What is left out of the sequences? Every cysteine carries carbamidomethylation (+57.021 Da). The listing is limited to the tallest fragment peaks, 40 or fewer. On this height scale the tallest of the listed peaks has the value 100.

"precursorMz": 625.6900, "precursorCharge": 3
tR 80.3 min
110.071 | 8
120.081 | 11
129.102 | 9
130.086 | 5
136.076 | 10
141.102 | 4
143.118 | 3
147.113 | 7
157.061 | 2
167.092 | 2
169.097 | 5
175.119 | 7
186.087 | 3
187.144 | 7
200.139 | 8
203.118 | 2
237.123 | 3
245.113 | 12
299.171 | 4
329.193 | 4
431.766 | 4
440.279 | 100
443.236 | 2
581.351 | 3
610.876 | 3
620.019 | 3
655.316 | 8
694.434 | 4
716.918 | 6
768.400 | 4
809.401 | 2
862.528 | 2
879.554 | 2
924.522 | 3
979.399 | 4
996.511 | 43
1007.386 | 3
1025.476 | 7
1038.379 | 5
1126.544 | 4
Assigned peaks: internal PA-CO 141.102, internal PA 169.097, y1 175.119, y3 329.193, y8-NH3^2 431.766, y8^2 440.279, b4 443.236, y5-NH3 581.351, y11^2 610.876, precursor-NH3^3 620.019, b6 655.316, y6-NH3 694.434, y13^2 716.918, b7 768.400, y8-NH3 862.528, y8 879.554, b9 996.511
Best candidate: ATNRPDIIDPAILRPGR, probability 0.85; something else, probability 0.15
Modifications: none
Calculated mass: 1874.0486 Da
Share of listed intensity explained: 62%
Backbone bonds with an ion: 6 of 16
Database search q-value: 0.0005
Observed mass: 1874.048 Da

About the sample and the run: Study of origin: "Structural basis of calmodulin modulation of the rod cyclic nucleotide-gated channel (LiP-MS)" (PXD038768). Material from Bos taurus was analysed. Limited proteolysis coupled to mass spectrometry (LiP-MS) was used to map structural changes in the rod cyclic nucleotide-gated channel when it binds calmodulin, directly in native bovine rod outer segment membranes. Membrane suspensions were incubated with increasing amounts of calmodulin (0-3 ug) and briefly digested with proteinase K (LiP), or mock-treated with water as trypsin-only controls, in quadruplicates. The protease used was trypsin. Acquisition: HCD on Orbitrap Exploris 480.